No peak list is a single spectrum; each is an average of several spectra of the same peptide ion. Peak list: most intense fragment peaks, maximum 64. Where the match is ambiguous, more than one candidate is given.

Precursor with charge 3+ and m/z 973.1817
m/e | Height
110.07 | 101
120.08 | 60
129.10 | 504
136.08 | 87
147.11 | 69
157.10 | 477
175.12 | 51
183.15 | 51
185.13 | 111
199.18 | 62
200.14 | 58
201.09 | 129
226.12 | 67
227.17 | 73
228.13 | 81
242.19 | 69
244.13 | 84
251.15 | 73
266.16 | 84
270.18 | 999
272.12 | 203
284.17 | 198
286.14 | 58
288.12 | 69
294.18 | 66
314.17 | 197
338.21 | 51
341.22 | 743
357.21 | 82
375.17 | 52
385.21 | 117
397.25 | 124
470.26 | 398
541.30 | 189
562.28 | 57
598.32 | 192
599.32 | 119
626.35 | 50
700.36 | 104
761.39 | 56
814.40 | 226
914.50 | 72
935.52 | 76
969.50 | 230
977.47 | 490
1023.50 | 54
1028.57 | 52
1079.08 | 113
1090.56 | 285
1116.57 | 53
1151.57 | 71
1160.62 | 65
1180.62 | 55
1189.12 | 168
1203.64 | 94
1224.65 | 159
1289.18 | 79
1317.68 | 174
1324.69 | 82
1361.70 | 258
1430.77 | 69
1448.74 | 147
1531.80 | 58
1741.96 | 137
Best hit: [+43.0058]-LLAEAGYTADKPLTINLLYNTSDLHK
ID confidence: confident, 99%
Modifications: carbamylation on the N-terminus
Elemental formula: C131H209N33O42
Calculated mass: 2916.5233 Da
Intensity explained: 85%
Source protein: Periplasmic oligopeptide-binding protein OppA (oppA, P23843)
Organism: Escherichia coli
Peak assignments:
m/z 110.07: imm(H)
m/z 129.10: a1
m/z 136.08: imm(Y)
m/z 147.11: y1
m/z 157.10: b1
m/z 185.13: internal LA
m/z 199.18: internal LL-CO
m/z 200.14: internal IN-CO
m/z 201.09: internal AE
m/z 227.17: internal LL
m/z 228.13: internal IN
m/z 242.19: a2
m/z 244.13: internal DK
m/z 251.15: internal LH
m/z 266.16: y2-H2O
m/z 270.18: b2
m/z 272.12: internal AEA
m/z 284.17: y2
m/z 288.12: internal TAD
m/z 314.17: internal LAE
m/z 341.22: b3
m/z 385.21: internal LAEA
m/z 397.25: y3
m/z 470.26: b4
m/z 541.30: b5
m/z 598.32: b6
m/z 599.32: y5
m/z 700.36: y6
m/z 761.39: b7
m/z 814.40: y7
m/z 914.50: b17(2+)
m/z 935.52: y16(2+)
m/z 977.47: y8
m/z 1028.57: y18(2+)
m/z 1079.08: y19(2+)
m/z 1090.56: y9
m/z 1160.62: y20(2+)
m/z 1180.62: y21-NH3(2+)
m/z 1189.12: y21(2+)
m/z 1203.64: y10
m/z 1224.65: y22(2+)
m/z 1289.18: y23(2+)
m/z 1317.68: y11
m/z 1324.69: y24(2+)
m/z 1430.77: y12
m/z 1531.80: y13
m/z 1741.96: y15

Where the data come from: This one is from Escherichia coli. Frag. method: HCD.